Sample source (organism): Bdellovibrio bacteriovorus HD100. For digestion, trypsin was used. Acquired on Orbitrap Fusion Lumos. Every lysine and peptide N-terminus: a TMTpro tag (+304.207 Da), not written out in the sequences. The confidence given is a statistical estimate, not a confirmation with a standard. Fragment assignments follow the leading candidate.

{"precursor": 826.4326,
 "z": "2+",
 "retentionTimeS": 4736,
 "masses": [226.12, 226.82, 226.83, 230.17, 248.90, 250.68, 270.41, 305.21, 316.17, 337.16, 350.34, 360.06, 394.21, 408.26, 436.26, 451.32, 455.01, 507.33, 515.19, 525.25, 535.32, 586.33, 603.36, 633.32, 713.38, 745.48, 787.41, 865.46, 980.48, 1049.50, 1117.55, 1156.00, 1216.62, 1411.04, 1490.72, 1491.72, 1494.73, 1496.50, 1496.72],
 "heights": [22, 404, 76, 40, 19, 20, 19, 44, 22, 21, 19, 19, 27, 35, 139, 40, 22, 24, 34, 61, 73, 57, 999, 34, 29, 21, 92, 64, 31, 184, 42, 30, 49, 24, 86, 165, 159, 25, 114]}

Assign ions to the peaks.
603.36 [y5], 865.46 [y7 +FD], 980.48 [y8 +D], 1117.55 [y9 +H], 1216.62 [y10 +V], 436.26 [b1 +M], 535.32 [b2 +V], 787.41 [b4 +HD], 1049.50 [b6 +FD], 525.25 [b6^2+], 586.33 [y5-17], 408.26 [a1], 507.33 [a2], 316.17 [internal-PFA], 515.19 [internal-HDFD], 305.21 [cleaved tag]

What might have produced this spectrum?
MVHDFDPFALR 0.99

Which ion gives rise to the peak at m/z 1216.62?
The ion y10 accounts for m/z 1216.62: the last 10 residues (VHDFDPFALR), charge 1+.

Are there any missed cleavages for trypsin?
Zero missed sites.

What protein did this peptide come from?
Phosphatidylglycerol--prolipoprotein diacylglyceryl transferase (lgt, P60967), residues 1 to 11.

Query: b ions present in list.
b1, b2, b4 and b6.